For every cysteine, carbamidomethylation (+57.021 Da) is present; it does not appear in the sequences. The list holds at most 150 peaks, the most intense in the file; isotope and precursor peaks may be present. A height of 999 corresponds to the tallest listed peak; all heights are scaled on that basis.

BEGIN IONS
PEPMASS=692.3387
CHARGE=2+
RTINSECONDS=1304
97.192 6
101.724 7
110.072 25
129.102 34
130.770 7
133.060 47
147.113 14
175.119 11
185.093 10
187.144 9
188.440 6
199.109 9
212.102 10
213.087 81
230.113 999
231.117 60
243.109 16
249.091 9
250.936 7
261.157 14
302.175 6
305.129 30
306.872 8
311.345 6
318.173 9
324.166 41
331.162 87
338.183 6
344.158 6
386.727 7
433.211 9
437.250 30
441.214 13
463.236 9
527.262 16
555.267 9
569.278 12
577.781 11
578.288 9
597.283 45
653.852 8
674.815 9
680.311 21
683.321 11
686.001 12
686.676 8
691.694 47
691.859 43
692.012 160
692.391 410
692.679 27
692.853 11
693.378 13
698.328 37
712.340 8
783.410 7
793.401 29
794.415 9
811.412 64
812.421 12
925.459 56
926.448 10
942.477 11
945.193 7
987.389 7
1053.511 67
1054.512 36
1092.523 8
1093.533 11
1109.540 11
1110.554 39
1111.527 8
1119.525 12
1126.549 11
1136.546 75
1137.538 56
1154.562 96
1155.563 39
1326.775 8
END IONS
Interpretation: VSHLCTLNQTPN - confident
Matched intensity: 63%
Backbone bonds with an ion: 9 of 11
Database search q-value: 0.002
Protein match: Peptidase S1 domain-containing protein (PSYICH_LOCUS1643, A0A9P0CAT5)
Organism: Psylliodes chrysocephalus
Observed mass: 1382.663 Da
Termini: one end was not made by the enzyme
Fragment matches:
  230.113 y2
  1154.562 b10
  331.162 y3
  213.087 y2-NH3
  1136.546 b10-H2O
  1053.511 b9
  811.412 b7
  231.117 y2 isotope
  925.459 b8
  133.060 y1
  597.283 b5
  324.166 b3
  1155.563 b10 isotope
  698.328 b6
  1054.512 b9 isotope
  437.250 b4
  793.401 b7-H2O
  110.072 H immonium
  680.311 b6-H2O
  527.262 b9 2+
  243.109 int. NQ
  441.214 y4-H2O
  812.421 b7 isotope
  569.278 b10-NH3 2+
  577.781 b10 2+
  212.102 y2-H2O
  578.288 b10 2+ isotope
  199.109 int. TP
  463.236 b8 2+
  344.158 int. NQT
  338.183 int. SHL

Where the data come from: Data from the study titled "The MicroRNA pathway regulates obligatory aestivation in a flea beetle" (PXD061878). Sample: Psylliodes chrysocephalus. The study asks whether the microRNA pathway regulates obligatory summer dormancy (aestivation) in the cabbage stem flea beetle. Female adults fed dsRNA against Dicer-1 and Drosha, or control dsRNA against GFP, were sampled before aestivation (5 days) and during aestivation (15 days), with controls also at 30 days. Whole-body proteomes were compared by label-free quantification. Recorded for this sample: material: whole body, adult females (pool of 4). Digestion enzyme: trypsin. MS2 spectra: HCD, acquired on Q Exactive.